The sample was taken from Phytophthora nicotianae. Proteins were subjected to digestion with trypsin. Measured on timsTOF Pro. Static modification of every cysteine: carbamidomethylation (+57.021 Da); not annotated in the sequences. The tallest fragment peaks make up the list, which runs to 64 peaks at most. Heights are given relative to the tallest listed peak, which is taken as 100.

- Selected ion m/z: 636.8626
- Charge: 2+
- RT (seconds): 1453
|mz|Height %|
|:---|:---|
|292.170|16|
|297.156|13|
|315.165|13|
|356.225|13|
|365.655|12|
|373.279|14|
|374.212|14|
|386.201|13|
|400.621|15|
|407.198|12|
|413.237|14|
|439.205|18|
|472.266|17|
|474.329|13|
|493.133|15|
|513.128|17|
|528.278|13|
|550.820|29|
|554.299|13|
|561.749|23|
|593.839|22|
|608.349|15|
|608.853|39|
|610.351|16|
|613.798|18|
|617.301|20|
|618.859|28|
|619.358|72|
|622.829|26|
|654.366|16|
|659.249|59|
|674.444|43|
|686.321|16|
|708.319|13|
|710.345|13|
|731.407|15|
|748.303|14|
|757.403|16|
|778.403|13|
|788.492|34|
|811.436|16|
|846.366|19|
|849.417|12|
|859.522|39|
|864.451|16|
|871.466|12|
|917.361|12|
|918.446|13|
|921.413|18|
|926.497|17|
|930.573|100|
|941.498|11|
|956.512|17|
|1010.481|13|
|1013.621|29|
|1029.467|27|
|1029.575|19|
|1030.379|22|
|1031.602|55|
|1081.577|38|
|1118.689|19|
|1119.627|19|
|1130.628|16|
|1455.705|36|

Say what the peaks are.
y3 +LLK: 373.279
y4 +T: 474.329
y6 +SI: 674.444
y7 +N: 788.492
y8 +A: 859.522
y9 +A: 930.573
y10 +T: 1031.602
y12++ +PS: 608.349
b8: 686.321
y11-H2O++: 550.820
int. NSI-H2O: 297.156
int. NSI: 315.165
int. ANSI: 386.201

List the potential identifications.
GPSTAANSITLLK (firm)

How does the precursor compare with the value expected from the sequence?
The theoretical value, m/z 636.8615, yields a relative error of +1.7 ppm.

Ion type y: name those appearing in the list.
y3, y4, y6, y7, y8, y9, y10 and y12.